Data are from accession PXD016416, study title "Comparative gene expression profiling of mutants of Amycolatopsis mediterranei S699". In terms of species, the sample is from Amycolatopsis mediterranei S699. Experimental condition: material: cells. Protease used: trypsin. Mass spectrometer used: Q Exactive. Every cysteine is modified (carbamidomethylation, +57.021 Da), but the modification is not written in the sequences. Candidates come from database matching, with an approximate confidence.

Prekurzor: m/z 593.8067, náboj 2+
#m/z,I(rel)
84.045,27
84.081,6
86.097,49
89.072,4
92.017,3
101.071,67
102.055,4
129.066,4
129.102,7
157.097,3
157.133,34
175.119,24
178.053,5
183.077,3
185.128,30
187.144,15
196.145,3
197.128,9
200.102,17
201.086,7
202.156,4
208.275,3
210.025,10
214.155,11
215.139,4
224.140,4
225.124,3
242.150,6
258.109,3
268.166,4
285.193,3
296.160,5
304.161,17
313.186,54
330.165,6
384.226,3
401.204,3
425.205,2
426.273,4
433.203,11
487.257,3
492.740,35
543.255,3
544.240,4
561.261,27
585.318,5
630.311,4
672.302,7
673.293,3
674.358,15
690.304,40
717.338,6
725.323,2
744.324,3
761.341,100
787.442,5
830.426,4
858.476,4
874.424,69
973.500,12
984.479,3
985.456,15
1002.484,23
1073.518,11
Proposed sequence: LAQLAEQEER
How sure: 99%
Precursor error: -0.1 ppm
Intensity explained: 80%
Bonds covered: 9 of 9
Organism: Amycolatopsis mediterranei
Residues the ladder does not order: none
Labelled peaks: y6 (761.341); y7 (874.424); immonium Q (101.071); b3 (313.186); immonium L/I (86.097); y5 (690.304); y8-18^2 (492.740); a2 (157.133); b2 (185.128); immonium E-18 (84.045); y4 (561.261); y1 (175.119); y8 (1002.484); int(AQ) (200.102); y2 (304.161); y8-17 (985.456); y3 (433.203); int(QL-28) (214.155); y9 (1073.518); int(AE) (201.086); int(QL) (242.150); b3-17 (296.160); y4-17 (544.240); immonium E (102.055); b4 (426.273); y8-18 (984.479); y4-18 (543.255); int(AE-18) (183.077); int(AQLA) (384.226); a3 (285.193); int(EQ) (258.109)